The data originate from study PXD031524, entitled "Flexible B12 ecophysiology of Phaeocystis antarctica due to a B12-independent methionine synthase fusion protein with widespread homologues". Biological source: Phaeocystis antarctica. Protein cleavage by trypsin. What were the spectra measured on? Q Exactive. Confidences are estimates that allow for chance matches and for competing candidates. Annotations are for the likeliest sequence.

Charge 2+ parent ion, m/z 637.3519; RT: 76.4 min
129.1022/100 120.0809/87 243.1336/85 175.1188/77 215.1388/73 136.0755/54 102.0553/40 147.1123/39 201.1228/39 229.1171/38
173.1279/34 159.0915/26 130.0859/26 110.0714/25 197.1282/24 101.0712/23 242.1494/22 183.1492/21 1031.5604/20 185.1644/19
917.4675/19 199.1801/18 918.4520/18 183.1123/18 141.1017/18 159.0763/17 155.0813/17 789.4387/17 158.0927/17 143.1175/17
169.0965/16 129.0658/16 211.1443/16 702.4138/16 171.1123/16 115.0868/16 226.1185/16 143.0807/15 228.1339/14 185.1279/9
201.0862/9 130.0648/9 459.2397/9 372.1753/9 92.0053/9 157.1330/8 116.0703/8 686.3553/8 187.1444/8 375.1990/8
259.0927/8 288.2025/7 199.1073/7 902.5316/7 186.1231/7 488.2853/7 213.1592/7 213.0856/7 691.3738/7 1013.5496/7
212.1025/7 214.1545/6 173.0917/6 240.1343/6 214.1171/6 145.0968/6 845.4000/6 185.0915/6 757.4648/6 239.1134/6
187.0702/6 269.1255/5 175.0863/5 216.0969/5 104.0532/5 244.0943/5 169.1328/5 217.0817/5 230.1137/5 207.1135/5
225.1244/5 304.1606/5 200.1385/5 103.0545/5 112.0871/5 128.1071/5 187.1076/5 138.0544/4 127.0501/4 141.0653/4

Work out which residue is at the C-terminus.
Arginine, i.e. R.

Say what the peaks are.
- 175.1188: y1+
- 304.1606: y2+
- 375.1990: y3+
- 488.2853: y4+
- 702.4138: y6+
- 789.4387: y7+
- 902.5316: y8+
- 1031.5604: y9+
- 243.1336: b2+
- 372.1753: b3+
- 158.0927: y1-NH3+
- 1013.5496: y9-H2O+
- 225.1244: b2-H2O+
- 215.1388: a2+
- 102.0553: E immonium
- 112.0871: R-NH3 immonium

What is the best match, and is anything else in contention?
IEELSTLLAER
Confidence: confident, 99%

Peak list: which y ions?
y1, y2, y3, y4, y6, y7, y8 and y9.

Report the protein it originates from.
Uncharacterized protein (PANT1444_LOCUS17353, A0A7S0HWH5), residues 131 to 141.